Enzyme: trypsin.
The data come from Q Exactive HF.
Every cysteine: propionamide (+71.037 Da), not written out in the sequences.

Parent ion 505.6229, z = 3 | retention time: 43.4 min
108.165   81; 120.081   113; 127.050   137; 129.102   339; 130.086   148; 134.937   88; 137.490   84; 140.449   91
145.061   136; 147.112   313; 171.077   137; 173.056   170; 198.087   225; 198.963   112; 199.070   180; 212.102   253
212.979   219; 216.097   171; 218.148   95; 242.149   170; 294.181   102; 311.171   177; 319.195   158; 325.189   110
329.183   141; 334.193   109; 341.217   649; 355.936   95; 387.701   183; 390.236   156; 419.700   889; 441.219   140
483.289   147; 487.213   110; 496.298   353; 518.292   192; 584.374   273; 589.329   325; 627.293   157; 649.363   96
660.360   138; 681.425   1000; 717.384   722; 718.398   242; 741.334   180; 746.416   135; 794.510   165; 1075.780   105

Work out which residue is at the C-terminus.
Lysine [K].

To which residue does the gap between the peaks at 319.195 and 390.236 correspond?
They sit 71.041 apart, and that matches alanine (A) (residue mass 71.037).

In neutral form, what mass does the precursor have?
Applying (m/z − 1.00728) × 3 yields 1513.847 Da.

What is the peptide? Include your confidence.
IQQLTTLGAAQATAK
Certainty: 0.99

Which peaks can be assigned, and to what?
- 147.112: y1
- 218.148: y2
- 319.195: y3
- 390.236: y4
- 518.292: y5
- 589.329: y6
- 660.360: y7
- 717.384: y8
- 242.149: b2
- 483.289: b4
- 129.102: y1-H2O
- 130.086: y1-NH3

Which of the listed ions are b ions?
b2 and b4.

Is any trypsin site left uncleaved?
Missed sites: 0.

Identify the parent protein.
Prefoldin subunit 5 (PFDN5, Q8HYI9), residues 139 to 153.